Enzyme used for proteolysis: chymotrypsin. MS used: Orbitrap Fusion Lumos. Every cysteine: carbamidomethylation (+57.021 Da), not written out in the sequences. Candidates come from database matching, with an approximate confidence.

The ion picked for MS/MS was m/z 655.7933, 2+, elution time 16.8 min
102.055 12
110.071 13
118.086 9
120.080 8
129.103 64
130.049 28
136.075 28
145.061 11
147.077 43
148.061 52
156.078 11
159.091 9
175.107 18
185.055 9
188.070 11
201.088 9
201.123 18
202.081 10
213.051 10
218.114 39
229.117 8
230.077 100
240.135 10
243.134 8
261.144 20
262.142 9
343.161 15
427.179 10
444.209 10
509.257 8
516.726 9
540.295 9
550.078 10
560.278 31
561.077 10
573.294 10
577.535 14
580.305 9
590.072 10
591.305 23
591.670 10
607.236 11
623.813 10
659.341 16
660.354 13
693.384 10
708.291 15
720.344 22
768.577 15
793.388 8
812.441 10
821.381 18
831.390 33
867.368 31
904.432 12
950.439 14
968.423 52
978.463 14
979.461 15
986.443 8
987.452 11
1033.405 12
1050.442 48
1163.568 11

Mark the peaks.
148.06,y1 +E
261.14,y2 +L
591.31,y5 +KSD
720.34,y6 +E
867.37,y7 +M(+15.99)
968.42,y8 +T
230.08,b2 +DN
343.16,b3 +L
444.21,b4 +T
1050.44,b9
130.05,y1-H2O
243.13,y2-H2O
573.29,y5-H2O
904.43,y8-CH4SO
213.05,b2-NH3
427.18,b4-NH3
986.44,b9-CH4SO
1033.41,b9-NH3
516.73,b9-H2O++
202.08,a2
201.12,internal DL-CO
229.12,internal DL
102.06,imm E

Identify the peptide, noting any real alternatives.
DNLTM(+15.99)EKSDLE, confident, 99%